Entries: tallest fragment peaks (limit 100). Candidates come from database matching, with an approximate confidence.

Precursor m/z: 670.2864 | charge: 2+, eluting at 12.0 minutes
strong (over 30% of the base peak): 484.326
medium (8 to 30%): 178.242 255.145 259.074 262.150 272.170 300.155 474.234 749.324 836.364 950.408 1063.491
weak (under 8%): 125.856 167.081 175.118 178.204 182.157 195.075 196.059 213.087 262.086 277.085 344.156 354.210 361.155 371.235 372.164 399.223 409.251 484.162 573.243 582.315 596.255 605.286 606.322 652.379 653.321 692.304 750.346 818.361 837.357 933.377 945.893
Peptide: EM[Oxidation]LNSGSMPDSR - 0.99
Mods: oxidation on M2; Chemical formula: C51H86N16O22S2; Calculated monoisotopic mass: 1338.5544 Da; Share of listed intensity explained: 34%; Backbone bonds with an ion: 8 of 11; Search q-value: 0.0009; Observed mass: 1338.558 Da; Order not fixed by the main ion series: E1-M2, S7-M8, P9-D10
Fragment assignments:
175.118 → y1+
262.150 → y2+
474.234 → y4+
692.304 → y6+
749.324 → y7+
836.364 → y8+
950.408 → y9+
1063.491 → y10+
277.085 → b2+
818.361 → y8-H2O+
933.377 → y9-NH3+
213.087 → b2-CH4SO+
259.074 → b2-H2O+
372.164 → b3-H2O+
573.243 → b5-H2O+

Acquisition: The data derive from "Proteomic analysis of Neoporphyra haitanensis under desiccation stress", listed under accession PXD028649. In terms of species, the sample is from Pyropia haitanensis. Recorded for this sample: material: thalli; treatment: hydrated (control). Peptides were generated by digestion with trypsin. Fragmentation was carried out by HCD, with Orbitrap Fusion Lumos as the instrument.